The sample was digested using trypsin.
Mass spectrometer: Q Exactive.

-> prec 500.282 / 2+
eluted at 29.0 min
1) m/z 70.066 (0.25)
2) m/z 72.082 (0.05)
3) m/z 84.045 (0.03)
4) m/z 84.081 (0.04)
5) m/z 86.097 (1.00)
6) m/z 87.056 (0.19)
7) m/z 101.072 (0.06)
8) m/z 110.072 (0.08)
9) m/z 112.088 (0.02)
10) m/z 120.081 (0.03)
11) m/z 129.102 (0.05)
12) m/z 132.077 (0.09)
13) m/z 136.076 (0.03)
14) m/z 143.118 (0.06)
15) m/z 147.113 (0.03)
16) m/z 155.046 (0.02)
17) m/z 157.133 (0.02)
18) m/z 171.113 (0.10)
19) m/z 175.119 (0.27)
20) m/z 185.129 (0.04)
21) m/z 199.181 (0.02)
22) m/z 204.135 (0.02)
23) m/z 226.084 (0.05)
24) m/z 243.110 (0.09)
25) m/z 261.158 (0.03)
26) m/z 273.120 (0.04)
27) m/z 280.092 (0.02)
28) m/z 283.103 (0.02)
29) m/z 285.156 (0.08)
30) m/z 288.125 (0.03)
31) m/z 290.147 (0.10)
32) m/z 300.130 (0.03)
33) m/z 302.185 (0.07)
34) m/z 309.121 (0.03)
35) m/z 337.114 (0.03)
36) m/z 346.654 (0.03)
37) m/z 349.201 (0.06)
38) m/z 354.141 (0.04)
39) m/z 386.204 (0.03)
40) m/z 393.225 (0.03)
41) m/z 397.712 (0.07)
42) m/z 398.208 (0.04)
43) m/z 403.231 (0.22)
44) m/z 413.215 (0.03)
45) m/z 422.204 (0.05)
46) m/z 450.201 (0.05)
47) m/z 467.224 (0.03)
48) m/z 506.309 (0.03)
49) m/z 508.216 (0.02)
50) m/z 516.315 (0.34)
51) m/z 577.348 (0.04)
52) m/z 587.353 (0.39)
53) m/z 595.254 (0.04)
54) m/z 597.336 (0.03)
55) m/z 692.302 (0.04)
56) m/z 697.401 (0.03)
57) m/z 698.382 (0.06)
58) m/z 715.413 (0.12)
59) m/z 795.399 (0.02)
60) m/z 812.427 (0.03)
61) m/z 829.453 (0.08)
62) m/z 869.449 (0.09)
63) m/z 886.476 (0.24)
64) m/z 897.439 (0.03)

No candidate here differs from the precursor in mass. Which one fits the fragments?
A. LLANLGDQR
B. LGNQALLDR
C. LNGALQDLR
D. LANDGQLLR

B
Matched ions (b and y): 3 for A, 12 for B, 6 for C and 3 for D.

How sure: 99%
Peak annotations:
mz,ion
84.045,Q-NH3 immonium
86.097,L/I immonium
87.056,N immonium
101.072,Q immonium
112.088,R-NH3 immonium
143.118,a2
171.113,b2
175.119,y1
243.110,internal NQ
273.120,y2-NH3
285.156,b3
290.147,y2
300.130,internal GNQ
349.201,y6-H2O++
386.204,y3-NH3
403.231,y3
413.215,b4
467.224,b5-NH3
516.315,y4
587.353,y5
597.336,b6
697.401,y6-H2O
698.382,y6-NH3
715.413,y6
812.427,y7-NH3
829.453,y7
869.449,y8-NH3
886.476,y8
Likely also present: IAIHAALNPSSC[Carbamidomethyl]GGK (3+), giving y1 147.113, b2 185.129, y2 204.135, y3 261.158, b5 506.309, y5 508.216, b6 577.348, y6 595.254, y7 692.302